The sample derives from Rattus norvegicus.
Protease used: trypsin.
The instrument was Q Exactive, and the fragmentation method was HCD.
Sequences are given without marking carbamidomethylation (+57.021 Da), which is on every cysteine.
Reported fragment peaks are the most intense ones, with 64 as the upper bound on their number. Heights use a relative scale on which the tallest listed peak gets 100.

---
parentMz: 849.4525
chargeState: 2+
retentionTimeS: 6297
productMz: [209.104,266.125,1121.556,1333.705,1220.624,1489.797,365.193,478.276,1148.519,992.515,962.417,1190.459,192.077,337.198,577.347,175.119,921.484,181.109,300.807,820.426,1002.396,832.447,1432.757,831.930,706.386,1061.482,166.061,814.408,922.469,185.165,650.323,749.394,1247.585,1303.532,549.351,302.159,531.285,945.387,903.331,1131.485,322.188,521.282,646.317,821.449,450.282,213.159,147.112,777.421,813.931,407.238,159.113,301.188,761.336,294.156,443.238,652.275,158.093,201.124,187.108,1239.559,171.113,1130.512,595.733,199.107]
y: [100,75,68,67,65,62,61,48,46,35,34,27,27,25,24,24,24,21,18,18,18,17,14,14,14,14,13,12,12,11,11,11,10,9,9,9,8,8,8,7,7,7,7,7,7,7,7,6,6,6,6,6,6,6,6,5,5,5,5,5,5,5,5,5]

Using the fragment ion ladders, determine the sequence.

Since the precursor at m/z 849.4525 has charge 2+, its neutral mass is 1696.890 Da.

Start at 19.018 (water plus a proton) and follow the y series from the C-terminus:
y1 175.119: +156.101 = R
y2 322.188: +147.069 = F
y4 521.282: +199.094 = possibly A + Q (order not shown)
y5 650.323: +129.041 = E
y6 749.394: +99.071 = V
y7 820.426: +71.032 = A
y8 921.484: +101.058 = T
y9 992.515: +71.031 = A
y10 1121.556: +129.041 = E
y11 1220.624: +99.068 = V
y12 1333.705: +113.081 = L/I
y(n) 1489.797: +156.092 = possibly R, or G + V (order not shown)
The last y ion falls 208.10 short of MH+, which corresponds to possibly A + H (order not shown)

b series, read from the N-terminus, starting from a proton (1.007):
b2 209.104: +208.097 = possibly A + H (order not shown)
b3 266.125: +57.021 = G
b4 365.193: +99.068 = V
b5 478.276: +113.083 = L/I
b6 577.347: +99.071 = V
b7 706.386: +129.039 = E
b8 777.421: +71.035 = A

The steps fix [208.097 Da]GVLVEATAVE[199.094 Da]FR, where a mass stands for residues that they leave open. Read L as L or I.

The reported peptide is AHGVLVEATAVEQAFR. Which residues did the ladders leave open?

208.097: AH, 208.096 by calculation
199.094: QA, 199.096 by calculation
Its calculated mass is 1696.890 Da, and the precursor gives 1696.890.

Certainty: confident
Assignments: 158.093 -> y1-NH3, 171.113 -> int. AV, 175.119 -> y1, 181.109 -> a2, 185.165 -> int. VL-CO, 209.104 -> b2, 213.159 -> int. VL, 266.125 -> b3, 294.156 -> int. HGV, 322.188 -> y2, 337.198 -> a4, 365.193 -> b4, 407.238 -> int. HGVL, 450.282 -> a5, 478.276 -> b5, 521.282 -> y4, 549.351 -> a6, 577.347 -> b6, 650.323 -> y5, 706.386 -> b7, 749.394 -> y6, 777.421 -> b8, 813.931 -> y15++, 820.426 -> y7, 921.484 -> y8, 992.515 -> y9, 1121.556 -> y10, 1220.624 -> y11, 1333.705 -> y12, 1489.797 -> y14